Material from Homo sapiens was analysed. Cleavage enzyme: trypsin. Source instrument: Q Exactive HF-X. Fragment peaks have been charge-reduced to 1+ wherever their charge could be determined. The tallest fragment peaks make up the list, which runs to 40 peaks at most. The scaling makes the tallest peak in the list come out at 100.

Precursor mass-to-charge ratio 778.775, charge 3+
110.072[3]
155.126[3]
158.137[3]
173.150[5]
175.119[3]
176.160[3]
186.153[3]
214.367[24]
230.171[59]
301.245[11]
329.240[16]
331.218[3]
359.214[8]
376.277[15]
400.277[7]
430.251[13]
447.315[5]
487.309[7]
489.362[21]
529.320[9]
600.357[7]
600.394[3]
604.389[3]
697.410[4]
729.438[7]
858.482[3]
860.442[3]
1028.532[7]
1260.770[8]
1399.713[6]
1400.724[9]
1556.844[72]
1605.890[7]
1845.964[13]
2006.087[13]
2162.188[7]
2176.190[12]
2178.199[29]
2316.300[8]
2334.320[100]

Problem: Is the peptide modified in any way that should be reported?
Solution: Yes, this peptide carries a TMT 6/10/11-plex tag on the N-terminus, a TMT 6/10/11-plex tag on K11 and a TMT 6/10/11-plex tag on K15.

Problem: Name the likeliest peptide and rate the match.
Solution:
  [TMT6plex]-VASLEESEGNK[TMT6plex]QDLK[TMT6plex] | 99%

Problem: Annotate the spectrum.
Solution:
ion	m/z
whole tag	230.171
a1	301.245
b1	329.240
y1	376.277
b2	400.277
b3	487.309
y2	489.362
b4	600.394
y3	604.389
b5	729.438
b6	858.482
y7	1260.770
y10	1605.890
b13	1845.964
y14	2006.087
prec	2334.320

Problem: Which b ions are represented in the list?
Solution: b1, b2, b3, b4, b5, b6 and b13.

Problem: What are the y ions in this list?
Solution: y1, y2, y3, y7, y10 and y14.

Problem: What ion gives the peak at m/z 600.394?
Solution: The peak at m/z 600.394 comes from b4, that is, the first 4 residues (VASL), charge 1+.

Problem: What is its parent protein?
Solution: Cytoskeleton-associated protein 4 (CKAP4, Q07065), residues 273 to 287.